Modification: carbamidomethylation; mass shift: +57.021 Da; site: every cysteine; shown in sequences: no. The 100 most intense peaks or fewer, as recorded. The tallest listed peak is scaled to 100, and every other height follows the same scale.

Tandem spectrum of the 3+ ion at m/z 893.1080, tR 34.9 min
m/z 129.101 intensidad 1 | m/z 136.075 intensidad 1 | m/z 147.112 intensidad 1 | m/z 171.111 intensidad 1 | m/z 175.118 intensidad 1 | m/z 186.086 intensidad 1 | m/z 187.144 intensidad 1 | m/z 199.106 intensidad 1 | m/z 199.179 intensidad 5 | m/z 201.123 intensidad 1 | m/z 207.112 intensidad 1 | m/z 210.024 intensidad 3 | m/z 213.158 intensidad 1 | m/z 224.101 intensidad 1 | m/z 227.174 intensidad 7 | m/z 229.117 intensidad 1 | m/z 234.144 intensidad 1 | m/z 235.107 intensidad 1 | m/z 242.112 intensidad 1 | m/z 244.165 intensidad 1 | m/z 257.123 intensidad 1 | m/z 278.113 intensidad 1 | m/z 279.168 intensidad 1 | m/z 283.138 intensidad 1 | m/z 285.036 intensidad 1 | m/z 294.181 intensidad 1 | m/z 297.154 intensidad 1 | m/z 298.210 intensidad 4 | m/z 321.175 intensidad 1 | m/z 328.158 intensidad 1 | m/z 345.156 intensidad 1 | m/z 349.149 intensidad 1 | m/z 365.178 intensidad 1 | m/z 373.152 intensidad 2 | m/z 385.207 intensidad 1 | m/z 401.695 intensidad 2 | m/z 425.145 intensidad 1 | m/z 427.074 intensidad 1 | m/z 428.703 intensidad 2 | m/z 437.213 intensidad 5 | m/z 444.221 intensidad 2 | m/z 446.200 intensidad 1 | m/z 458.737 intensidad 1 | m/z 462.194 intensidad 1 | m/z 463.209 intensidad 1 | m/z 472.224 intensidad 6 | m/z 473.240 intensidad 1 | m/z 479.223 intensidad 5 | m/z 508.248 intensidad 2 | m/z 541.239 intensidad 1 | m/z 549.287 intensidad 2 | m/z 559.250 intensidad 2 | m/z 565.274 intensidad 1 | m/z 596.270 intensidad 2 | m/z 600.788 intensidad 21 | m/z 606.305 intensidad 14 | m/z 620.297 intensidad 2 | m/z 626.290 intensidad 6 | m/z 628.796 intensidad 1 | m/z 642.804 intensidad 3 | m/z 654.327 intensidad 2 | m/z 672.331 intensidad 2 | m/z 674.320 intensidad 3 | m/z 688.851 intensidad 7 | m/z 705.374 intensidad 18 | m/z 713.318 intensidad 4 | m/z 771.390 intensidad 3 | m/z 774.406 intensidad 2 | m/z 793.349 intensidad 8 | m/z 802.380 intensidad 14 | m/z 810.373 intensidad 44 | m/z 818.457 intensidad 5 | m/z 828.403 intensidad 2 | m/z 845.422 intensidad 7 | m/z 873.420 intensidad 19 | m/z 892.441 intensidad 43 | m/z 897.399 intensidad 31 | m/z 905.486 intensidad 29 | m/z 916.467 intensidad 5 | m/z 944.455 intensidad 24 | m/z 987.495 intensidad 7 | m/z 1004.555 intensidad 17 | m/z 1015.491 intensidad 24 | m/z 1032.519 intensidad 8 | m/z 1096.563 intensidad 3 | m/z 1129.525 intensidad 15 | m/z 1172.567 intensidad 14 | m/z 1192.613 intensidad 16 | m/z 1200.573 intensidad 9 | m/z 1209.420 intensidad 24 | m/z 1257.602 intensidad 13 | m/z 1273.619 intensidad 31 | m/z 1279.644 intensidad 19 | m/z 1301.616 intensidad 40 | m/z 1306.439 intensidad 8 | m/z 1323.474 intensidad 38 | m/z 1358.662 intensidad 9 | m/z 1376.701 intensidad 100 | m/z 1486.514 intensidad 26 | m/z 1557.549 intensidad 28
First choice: IRGESMQAAANATPSGMVSIVGLDSSK
Match probability: 0.99
Competing matches: none
PTMs: none
Formula: C110H189N33O40S2
Calculated monoisotopic mass: 2676.3211 Da
Cleavages seen: 19 of 26
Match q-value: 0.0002
Protein: Malonyl-CoA:ACP transacylase (MAT) domain-containing protein (PPAR00522_LOCUS7849, A0A6U0V705)
Location: 165-191
Neutral mass: 2676.302 Da
Identified fragments: 129.101 (y1-H2O+); 147.112 (y1+); 171.111 (internal GL); 186.086 (internal AN); 199.106 (internal TP); 201.123 (internal SI); 213.158 (internal IV); 224.101 (internal PSG-H2O); 229.117 (internal LD); 234.144 (y2+); 242.112 (internal PSG); 257.123 (internal AAN); 321.175 (y3+); 328.158 (internal AAAN); 373.152 (internal PSGM); 385.207 (internal VGLD); 401.695 (b7++); 428.703 (b8-NH3++); 437.213 (b8++); 508.248 (b10++); 549.287 (y5+); 559.250 (internal PSGMVS); 565.274 (b11++); 600.788 (b12++); 606.305 (y6+); 642.804 (b13-NH3++); 674.320 (b6+); 688.851 (y14++); 705.374 (y7+); 802.380 (b7+); 818.457 (y8+); 845.422 (a8+); 873.420 (b8+); 905.486 (y9+); 944.455 (b9+); 987.495 (a10+); 1004.555 (y10+); 1015.491 (b10+); 1129.525 (b11+); 1172.567 (a12+); 1192.613 (y12+); 1200.573 (b12+); 1257.602 (b26-NH3++); 1273.619 (y26-H2O++); 1279.644 (y13+); 1301.616 (b13+); 1376.701 (y14+)

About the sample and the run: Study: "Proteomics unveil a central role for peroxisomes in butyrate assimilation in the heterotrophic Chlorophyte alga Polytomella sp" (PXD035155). The origin of the sample is Polytomella sp. SAG 198.80. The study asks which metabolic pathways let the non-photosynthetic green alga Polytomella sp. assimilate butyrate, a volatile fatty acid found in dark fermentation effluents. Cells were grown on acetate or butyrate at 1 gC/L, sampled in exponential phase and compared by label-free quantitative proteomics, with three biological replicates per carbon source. Recorded for this sample: strain: SAG 198.80; material: cells; medium: HAP medium with acetate (1 gC/L); time: exponential growth phase. Peptides were produced with trypsin as the protease. Acquisition instrument: Q Exactive HF.